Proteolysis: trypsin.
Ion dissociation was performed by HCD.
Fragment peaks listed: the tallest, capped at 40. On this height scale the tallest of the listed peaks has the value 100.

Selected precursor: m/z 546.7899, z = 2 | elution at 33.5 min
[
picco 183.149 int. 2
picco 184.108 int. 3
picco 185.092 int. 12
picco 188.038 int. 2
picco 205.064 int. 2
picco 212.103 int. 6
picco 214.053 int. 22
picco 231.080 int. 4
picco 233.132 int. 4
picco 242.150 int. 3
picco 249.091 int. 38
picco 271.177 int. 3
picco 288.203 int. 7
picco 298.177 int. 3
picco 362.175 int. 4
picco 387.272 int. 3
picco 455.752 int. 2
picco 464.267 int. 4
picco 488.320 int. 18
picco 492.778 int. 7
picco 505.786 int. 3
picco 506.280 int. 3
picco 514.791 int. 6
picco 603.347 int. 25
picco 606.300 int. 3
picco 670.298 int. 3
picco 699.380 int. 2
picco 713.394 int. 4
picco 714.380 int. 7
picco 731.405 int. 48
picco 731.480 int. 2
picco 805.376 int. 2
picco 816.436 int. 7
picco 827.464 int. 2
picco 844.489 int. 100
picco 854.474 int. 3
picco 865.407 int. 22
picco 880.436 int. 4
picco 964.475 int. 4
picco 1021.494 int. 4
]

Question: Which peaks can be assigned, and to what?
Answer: 288.203 y2 | 387.272 y3 | 488.320 y4 | 603.347 y5 | 731.405 y6 | 844.489 y7 | 249.091 b2 | 362.175 b3 | 805.376 b7 | 271.177 y2-NH3 | 713.394 y6-H2O | 714.380 y6-NH3 | 827.464 y7-NH3 | 185.092 b2-CH4SO | 231.080 b2-H2O | 298.177 b3-CH4SO | 514.791 p-CH4SO^2+ | 242.150 internal LQ

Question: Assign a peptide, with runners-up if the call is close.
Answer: TM[+15.9949]LQDTVLR
Chance of being right: 99%
Not ruled out: none close